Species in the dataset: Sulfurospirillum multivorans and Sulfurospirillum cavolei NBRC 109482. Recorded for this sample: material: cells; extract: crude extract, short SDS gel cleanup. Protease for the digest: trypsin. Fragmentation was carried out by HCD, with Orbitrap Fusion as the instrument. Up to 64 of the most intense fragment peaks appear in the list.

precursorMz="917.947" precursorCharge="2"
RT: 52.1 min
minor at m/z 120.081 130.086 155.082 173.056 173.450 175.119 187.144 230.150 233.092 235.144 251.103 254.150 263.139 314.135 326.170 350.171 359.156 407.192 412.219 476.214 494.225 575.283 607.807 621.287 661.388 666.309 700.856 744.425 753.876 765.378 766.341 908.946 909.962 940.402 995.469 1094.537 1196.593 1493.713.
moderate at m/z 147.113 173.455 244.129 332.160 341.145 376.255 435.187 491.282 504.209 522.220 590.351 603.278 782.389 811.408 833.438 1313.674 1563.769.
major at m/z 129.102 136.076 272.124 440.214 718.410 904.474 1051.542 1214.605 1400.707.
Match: DGVYSVYFADGAVDTKK
Estimated confidence: very strong, 99%
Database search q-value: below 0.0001
Fragment annotation: imm. F = 120.081 | y1-H2O = 129.102 | y1-NH3 = 130.086 | imm. Y = 136.076 | y1 = 147.113 | b2 = 173.056 | internal-TK = 230.150 | internal-YS-H2O = 233.092 | internal-VY-CO = 235.144 | a3 = 244.129 | internal-YS = 251.103 | internal-VY = 263.139 | b3 = 272.124 | internal-VYS-H2O = 332.160 | internal-VYS = 350.171 | y3 = 376.255 | a4 = 407.192 | b4 = 435.187 | y4 = 491.282 | a5 = 494.225 | b5-H2O = 504.209 | b5 = 522.220 | y5 = 590.351 | b6-H2O = 603.278 | y11(2+) = 607.807 | b6 = 621.287 | y6 = 661.388 | y13(2+) = 700.856 | y7 = 718.410 | b7-H2O = 766.341 | y14(2+) = 782.389 | y8 = 833.438 | y9 = 904.474 | parent-H2O(2+) = 908.946 | y10 = 1051.542 | y11-H2O = 1196.593 | y11 = 1214.605 | y12 = 1313.674 | y13 = 1400.707 | y14 = 1563.769
Likely also present: TIKDNGLVTEVFNEEK [z=2] - y5 = 666.309 | y6 = 765.378 | y8 = 995.469 | y9 = 1094.537 | y13 = 1493.713